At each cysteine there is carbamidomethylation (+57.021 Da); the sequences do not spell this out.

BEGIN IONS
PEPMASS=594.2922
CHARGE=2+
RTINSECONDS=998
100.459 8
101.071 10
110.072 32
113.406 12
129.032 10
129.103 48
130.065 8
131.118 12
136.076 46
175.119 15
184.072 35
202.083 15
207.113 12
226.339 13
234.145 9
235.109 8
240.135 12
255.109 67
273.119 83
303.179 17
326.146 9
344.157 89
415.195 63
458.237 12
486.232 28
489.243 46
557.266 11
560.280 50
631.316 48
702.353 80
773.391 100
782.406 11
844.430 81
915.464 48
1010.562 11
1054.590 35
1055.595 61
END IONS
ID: [+43.0058]-GTAAAAAAAGEGAR [0.90]
PTMs: carbamylation on the N-terminus | Mass error: +0.7 ppm | Share of listed intensity explained: 71% | Cleavages seen: 10 of 13 | Order not shown by the fragments: G1-T2, G10-E11, G12-A13
Interpreted peaks: 175.119 (y1), 303.179 (y3), 489.243 (y5), 560.280 (y6), 631.316 (y7), 702.353 (y8), 773.391 (y9), 844.430 (y10), 915.464 (y11), 458.237 (y11^2+), 202.083 (b2), 273.119 (b3), 344.157 (b4), 415.195 (b5), 486.232 (b6), 557.266 (b7), 184.072 (b2-H2O), 255.109 (b3-H2O), 326.146 (b4-H2O)

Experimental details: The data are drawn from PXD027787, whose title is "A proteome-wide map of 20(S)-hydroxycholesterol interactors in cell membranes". Species sampled: Mus musculus. Recorded for this sample: strain: NIH3T3; material: cell lysate; extract: biotinylated 20(S)-hydroxycholesterol probe pulldown. Digested with trypsin. Fragmentation method: HCD.